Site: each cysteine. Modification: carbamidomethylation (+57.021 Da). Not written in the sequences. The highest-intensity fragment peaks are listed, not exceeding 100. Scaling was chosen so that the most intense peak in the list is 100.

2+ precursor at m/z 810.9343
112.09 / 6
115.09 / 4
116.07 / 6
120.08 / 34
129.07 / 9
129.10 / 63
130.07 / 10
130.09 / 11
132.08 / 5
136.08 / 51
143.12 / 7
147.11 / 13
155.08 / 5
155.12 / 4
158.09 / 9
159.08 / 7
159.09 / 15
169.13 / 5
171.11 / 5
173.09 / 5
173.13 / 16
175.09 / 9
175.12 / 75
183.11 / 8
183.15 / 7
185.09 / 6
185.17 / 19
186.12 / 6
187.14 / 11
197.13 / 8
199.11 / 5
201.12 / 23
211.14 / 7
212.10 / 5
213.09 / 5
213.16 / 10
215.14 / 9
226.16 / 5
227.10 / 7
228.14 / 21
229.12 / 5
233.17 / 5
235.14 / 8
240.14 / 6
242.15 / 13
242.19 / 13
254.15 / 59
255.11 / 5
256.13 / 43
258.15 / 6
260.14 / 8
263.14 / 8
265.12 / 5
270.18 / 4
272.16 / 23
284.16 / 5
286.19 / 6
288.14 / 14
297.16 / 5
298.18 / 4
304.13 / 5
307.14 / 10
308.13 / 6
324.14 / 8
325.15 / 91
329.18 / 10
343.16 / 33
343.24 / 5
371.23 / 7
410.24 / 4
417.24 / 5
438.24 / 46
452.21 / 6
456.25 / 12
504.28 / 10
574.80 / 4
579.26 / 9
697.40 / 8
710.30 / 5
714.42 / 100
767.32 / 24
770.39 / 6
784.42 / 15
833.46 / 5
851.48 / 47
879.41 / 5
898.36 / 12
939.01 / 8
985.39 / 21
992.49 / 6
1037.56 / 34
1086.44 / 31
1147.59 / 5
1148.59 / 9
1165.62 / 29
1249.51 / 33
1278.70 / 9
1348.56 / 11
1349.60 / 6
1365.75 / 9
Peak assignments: 175.12 is y1, 504.28 is y4, 714.42 is y6, 851.48 is y7, 1037.56 is y8, 1165.62 is y9, 1278.70 is y10, 256.13 is b2, 343.16 is b3, 456.25 is b4, 770.39 is b6, 158.09 is y1-NH3, 697.40 is y6-NH3, 1148.59 is y9-NH3, 574.80 is y9-NH3++, 325.15 is b3-H2O, 438.24 is b4-H2O, 228.14 is a2, 173.13 is int. IS-CO, 183.11 is int. IS-H2O, 183.15 is int. PL-CO, 201.12 is int. IS, 211.14 is int. PL, 242.15 is int. IQ, 298.18 is int. PLS, 324.14 is int. WH, 329.18 is int. SIQ, 452.21 is int. QWH, 112.09 is R-NH3 immonium, 159.09 is W immonium
Leading candidate: [+27.9949]-NISIQWHPLSLER
Match confidence: fairly confident, 90%
PTMs: formylation on the N-terminus | Elemental formula: C73H113N21O21 | Calculated monoisotopic mass: 1619.8420 Da | Precursor error: +7.4 ppm | Intensity explained: 48% | Backbone bonds with an ion: 8 of 12 | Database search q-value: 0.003 | From protein: Nitrite oxidoreductase subunit C (nrxC, Q1PZD4) | Observed mass: 1619.854 Da

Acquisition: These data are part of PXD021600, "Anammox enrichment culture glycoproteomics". The study's record names Candidatus Kuenenia stuttgartensis and Candidatus Brocadia sapporoensis. Bead-beating lysis, TCA precipitation, reduction/alkylation, trypsin digestion, HLB desalting, optional ZIC glycopeptide enrichment or in-gel digestion; nanoLC C18 on Q Exactive Plus, DDA top10 (MS2 17K or 140K resolution). Sample conditions: material: enrichment culture biomass. The enzyme used for digestion was trypsin. Fragmentation technique: HCD.